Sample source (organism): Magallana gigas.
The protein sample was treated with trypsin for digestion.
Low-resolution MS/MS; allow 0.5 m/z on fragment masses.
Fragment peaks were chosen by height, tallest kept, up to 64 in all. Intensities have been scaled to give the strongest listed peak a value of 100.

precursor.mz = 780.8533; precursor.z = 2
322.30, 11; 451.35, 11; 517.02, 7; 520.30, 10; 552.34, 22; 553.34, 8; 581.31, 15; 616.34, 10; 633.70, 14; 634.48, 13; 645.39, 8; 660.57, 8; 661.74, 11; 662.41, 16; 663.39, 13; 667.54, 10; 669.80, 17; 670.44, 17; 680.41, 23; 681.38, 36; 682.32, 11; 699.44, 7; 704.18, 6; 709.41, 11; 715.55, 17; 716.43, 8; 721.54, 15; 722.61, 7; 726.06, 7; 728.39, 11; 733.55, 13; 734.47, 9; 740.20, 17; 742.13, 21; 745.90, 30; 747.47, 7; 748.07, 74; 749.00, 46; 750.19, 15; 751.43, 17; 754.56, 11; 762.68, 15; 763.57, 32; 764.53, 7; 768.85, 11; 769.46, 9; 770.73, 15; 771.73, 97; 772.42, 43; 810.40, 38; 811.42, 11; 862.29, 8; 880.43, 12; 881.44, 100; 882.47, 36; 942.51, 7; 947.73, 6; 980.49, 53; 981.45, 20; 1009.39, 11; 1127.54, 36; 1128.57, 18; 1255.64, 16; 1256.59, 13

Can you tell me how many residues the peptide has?
Number of residues: 13.

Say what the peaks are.
y2 322.30 | y3 451.35 | y4 552.34 | y5 681.38 | y6 810.40 | y7 881.44 | y8 980.49 | y9 1127.54 | y10 1255.64 | b5 581.31 | b6 680.41 | b7 751.43 | b8 880.43 | b9 1009.39 | b6-H2O 662.41 | prec-H2O++ 771.73 | y5 isotope 682.32 | y6 isotope 811.42 | y7 isotope 882.47 | y8 isotope 981.45 | y9 isotope 1128.57 | y10 isotope 1256.59

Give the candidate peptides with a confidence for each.
M[Oxidation]GTQFVAEETEFR [high]

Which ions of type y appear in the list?
y2, y3, y4, y5, y6, y7, y8, y9 and y10.

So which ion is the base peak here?
Ion y7 is the peak at m/z 881.44: the last 7 residues (AEETEFR), charge 1+.